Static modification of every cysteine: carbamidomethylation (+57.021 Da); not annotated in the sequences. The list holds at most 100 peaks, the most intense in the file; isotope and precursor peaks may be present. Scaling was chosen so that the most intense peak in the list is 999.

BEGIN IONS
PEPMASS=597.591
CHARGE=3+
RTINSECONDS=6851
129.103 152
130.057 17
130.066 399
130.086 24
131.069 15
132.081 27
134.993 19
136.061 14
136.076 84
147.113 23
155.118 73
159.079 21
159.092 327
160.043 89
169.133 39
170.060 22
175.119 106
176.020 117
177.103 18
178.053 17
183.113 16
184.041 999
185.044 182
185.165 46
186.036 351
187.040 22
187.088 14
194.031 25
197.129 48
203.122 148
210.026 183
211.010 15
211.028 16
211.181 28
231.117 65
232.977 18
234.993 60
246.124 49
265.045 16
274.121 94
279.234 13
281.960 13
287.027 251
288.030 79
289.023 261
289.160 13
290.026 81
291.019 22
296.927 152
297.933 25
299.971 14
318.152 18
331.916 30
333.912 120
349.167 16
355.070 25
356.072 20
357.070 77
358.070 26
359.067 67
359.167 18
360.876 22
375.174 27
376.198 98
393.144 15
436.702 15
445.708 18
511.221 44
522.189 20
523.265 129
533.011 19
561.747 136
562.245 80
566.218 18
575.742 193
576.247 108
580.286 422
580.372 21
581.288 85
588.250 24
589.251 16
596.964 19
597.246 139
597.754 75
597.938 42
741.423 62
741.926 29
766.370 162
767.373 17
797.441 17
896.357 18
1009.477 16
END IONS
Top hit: VMSWYDNEWGFSNR, 99%
Modifications: none; Matched intensity: 24%; Neutral mass: 1789.751 Da
Identified fragments: 136.076 = Imm-Y | 159.092 = Imm-W | 175.119 = y1 | 203.122 = a2 | 231.117 = b2 | 289.160 = y2 | 318.152 = b3 | 359.167 = y3-NH3 | 375.174 = y6-NH3++ | 376.198 = y3 | 393.144 = YDN internal | 522.189 = YDNE internal | 523.265 = y4 | 580.286 = y5 | 581.288 = y5 M+1 | 766.370 = y6 | 767.373 = y6 M+1 | 896.357 = b7

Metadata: Proteolysis was carried out with trypsin. Instrument = Q Exactive.